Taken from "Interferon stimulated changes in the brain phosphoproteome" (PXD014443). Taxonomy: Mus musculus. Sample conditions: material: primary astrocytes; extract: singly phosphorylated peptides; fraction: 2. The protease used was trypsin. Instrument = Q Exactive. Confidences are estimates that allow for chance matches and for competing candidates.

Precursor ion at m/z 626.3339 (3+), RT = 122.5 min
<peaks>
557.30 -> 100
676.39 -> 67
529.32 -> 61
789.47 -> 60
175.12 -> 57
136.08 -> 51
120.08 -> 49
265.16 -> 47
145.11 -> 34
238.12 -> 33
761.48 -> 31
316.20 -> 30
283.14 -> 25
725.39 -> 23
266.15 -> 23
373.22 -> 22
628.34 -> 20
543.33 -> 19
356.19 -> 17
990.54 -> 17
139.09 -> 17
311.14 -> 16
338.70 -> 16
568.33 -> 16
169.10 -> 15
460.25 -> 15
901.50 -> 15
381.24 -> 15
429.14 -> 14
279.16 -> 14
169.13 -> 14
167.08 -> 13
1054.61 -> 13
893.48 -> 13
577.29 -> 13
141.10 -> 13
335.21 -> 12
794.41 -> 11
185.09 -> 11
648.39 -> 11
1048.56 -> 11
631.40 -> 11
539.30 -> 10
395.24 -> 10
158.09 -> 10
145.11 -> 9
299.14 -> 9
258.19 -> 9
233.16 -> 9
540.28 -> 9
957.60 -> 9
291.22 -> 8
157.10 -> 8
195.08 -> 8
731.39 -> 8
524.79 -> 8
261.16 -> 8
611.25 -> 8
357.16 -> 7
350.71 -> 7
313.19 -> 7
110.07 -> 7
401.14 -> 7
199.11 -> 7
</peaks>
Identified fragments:
y1	175.12
y3	373.22
y4	460.25
y5	557.30
y5²⁺	279.16
y6	628.34
y7	725.39
b3	529.32
b3²⁺	265.16
b4	676.39
b4²⁺	338.70
b5	789.47
b5²⁺	395.24
y1-NH3	158.09
y3-NH3	356.19
y5-H2O	539.30
y5-NH3	540.28
y8-H3PO4	794.41
y9-H3PO4	893.48
y10-H3PO4	990.54
b8-H3PO4	1054.61
a4	648.39
a5	761.48
int(PA-CO)	141.10
int(PS-CO)	157.10
int(PS-H2O)	167.08
int(PA)	169.10
int(PS)	185.09
int(PT)	199.11
int(FI-CO)	233.16
int(FI)	261.16
int(PAP)	266.15
imm. F	120.08
intact tag	145.11
Match: (itraq4)-RIDFIPVS(ph)PAPSPTR
Assignment confidence: near certain, 99%
Molecular formula: C79[13C]3H134N22[15N]O25P
Monoisotopic mass: 1875.9730 Da
Precursor mass error: +3.7 ppm
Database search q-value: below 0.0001
Protein match: P2R1A-PPP2R2A-interacting phosphatase regulator 1 (Pabir1, Q9DB52)
Protein's organism: Mus musculus
Precursor neutral mass: 1875.980 Da
Order taken from the database: R1-D3, P6-S8, P13-T14